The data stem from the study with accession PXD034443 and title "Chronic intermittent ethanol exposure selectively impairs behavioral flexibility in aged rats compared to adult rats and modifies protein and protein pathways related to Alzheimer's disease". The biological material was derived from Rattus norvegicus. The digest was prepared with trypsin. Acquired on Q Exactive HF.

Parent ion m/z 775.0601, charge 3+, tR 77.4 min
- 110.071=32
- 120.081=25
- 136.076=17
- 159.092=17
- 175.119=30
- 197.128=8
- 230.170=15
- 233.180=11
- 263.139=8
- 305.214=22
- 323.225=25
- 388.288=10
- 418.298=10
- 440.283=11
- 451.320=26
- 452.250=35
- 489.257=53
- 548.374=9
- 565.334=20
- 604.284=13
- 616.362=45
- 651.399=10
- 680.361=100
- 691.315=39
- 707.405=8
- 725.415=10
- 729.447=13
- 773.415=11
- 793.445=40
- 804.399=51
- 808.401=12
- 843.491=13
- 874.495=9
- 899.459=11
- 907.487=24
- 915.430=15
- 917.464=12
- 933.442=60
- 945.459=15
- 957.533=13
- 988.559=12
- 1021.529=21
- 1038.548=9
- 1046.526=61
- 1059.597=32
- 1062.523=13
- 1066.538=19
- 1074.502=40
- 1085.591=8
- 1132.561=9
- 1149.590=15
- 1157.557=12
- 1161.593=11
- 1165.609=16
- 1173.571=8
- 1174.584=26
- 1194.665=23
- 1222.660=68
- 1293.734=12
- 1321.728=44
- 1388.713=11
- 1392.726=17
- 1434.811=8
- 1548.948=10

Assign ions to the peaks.
mz,ion
159.092,immonium W
175.119,y1
305.214,intact tag
452.250,b1
489.257,y3
565.334,b2
604.284,y4
616.362,b3-64
680.361,b3
691.315,y5
729.447,b4-64
793.445,b4
804.399,y6
843.491,b5-64
907.487,b5
915.430,y7-18
933.442,y7
957.533,b6-64
1021.529,b6
1046.526,y8
1085.591,b7-64
1132.561,b7-17
1149.590,b7
1157.557,y9-17
1174.584,y9

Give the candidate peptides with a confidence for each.
[TMTpro]-M[Oxidation]LDINNQQLELSDWQR, 0.99

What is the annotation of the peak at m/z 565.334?
The peak at m/z 565.334 is b2: the first 2 residues (ML), charge 1+.

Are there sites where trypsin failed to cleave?
Zero missed sites.

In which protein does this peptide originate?
Agrin (Agrn, P25304), residues 1413 to 1428.

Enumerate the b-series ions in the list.
b1, b2, b3, b4, b5, b6 and b7.